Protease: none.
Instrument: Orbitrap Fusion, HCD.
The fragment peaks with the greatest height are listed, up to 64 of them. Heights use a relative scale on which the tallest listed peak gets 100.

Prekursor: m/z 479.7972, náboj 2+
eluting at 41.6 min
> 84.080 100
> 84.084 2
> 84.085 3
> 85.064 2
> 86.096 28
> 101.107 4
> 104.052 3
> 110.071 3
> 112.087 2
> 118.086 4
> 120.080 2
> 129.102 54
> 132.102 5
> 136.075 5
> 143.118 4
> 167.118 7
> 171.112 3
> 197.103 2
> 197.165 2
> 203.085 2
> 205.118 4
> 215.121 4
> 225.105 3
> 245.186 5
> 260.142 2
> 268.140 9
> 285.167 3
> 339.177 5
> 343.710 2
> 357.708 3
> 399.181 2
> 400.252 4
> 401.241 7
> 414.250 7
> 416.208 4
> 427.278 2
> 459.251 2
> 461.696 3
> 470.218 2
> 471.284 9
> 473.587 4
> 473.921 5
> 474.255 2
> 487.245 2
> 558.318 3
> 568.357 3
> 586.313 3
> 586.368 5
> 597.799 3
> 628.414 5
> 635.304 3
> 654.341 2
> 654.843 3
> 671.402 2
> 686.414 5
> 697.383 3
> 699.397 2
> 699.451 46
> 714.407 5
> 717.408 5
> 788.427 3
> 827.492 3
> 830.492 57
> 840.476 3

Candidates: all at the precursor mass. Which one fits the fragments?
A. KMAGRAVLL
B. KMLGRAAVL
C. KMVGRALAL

The answer is A, KMAGRAVLL. b and y ions matched to peaks: 10 for A, 7 for B and 6 for C.

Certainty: high, 99%
Matched peaks:
132.10 y1
245.19 y2
628.41 y6
699.45 y7
830.49 y8
260.14 b2
714.41 b7
357.71 b7^2+
827.49 b8
414.25 b8^2+
697.38 b7-NH3
101.11 a1
686.41 a7
471.28 prec-NH3^2+
285.17 AGR internal
416.21 MAGR internal
84.08 imm. K-NH3
86.10 imm. L/I
104.05 imm. M
112.09 imm. R-NH3